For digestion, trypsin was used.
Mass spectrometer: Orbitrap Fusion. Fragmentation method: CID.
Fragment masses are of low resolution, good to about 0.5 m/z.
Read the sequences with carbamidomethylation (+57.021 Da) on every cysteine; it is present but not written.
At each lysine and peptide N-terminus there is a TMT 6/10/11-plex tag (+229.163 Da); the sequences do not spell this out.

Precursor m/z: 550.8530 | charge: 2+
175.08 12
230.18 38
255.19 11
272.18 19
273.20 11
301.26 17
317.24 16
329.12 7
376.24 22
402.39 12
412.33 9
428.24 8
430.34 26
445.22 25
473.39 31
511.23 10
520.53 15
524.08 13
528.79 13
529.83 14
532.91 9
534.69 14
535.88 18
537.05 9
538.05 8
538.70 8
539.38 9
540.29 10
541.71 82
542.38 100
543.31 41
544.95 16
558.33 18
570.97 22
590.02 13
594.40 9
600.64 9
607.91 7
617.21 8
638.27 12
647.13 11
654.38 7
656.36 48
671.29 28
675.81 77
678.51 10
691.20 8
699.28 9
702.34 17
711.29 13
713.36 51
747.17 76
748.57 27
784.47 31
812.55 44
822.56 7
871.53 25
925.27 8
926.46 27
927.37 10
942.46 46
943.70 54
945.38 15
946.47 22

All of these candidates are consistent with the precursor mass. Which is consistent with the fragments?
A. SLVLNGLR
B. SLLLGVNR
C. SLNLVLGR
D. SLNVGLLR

Choose B, SLLLGVNR.

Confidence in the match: 99%
Peak annotations: [(175.08, "y1"), (317.24, "b1"), (412.33, "b2-H2O"), (428.24, "y4-NH3"), (430.34, "b2"), (445.22, "y4"), (541.71, "precursor-H2O++"), (558.33, "y5"), (654.38, "y6-NH3"), (656.36, "b4"), (671.29, "y6"), (713.36, "b5"), (784.47, "y7"), (812.55, "b6"), (926.46, "b7"), (927.37, "b7 13C")]